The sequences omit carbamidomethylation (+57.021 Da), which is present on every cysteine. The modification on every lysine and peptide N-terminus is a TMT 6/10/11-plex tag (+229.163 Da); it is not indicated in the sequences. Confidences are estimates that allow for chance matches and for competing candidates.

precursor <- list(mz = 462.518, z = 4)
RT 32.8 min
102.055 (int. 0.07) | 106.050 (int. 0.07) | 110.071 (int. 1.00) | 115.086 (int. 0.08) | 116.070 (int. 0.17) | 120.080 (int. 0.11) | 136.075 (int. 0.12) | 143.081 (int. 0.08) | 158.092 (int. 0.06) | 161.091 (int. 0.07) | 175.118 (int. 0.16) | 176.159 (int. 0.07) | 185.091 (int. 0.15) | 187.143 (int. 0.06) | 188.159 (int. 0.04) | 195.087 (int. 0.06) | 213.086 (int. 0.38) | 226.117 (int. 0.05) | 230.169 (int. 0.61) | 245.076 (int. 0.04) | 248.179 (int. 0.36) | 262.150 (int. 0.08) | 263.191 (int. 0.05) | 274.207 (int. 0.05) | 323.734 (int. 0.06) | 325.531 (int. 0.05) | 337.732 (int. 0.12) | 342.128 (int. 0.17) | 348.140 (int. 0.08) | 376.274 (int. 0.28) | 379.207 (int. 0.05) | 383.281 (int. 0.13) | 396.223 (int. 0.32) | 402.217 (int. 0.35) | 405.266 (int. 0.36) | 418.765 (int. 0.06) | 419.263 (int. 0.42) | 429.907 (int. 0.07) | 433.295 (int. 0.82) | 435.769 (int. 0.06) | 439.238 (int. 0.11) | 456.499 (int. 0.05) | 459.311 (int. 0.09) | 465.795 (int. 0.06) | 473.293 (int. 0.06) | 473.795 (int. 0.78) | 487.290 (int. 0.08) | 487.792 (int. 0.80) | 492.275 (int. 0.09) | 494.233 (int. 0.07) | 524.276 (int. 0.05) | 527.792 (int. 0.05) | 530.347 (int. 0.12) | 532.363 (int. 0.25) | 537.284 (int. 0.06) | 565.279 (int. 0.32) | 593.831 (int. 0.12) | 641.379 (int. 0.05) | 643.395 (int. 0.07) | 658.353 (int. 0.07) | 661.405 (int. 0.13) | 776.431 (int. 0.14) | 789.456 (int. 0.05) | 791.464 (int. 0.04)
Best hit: SKYHPDEVGK, firm
Calculated mass: 1846.0557 Da; Source protein: Serrate RNA effector molecule homolog (Srrt, Q99MR6); Location: 199-208; Taxon: Mus musculus; Residues whose order the peaks leave open: S1-K2
Assigned peaks: 376.274 y1 +K; 433.295 y2 +G; 532.363 y3 +V; 661.405 y4 +E; 776.431 y5 +D; 337.732 b2^2 +SK; 419.263 b3^2 +Y; 487.792 b4^2 +H; 325.531 b4^3; 593.831 b6^2 +PD; 396.223 b6^3; 658.353 b7^2 +E; 439.238 b7^3; 643.395 y4-H2O; 185.091 int(PD-CO); 213.086 int(PD); 245.076 int(DE); 342.128 int(PDE); 102.055 E immonium; 110.071 H immonium; 136.075 Y immonium; 230.169 cleaved tag

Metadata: organism=Mus musculus. Proteins were digested with trypsin. The instrument in this experiment was Q Exactive Plus; ions were fragmented by HCD.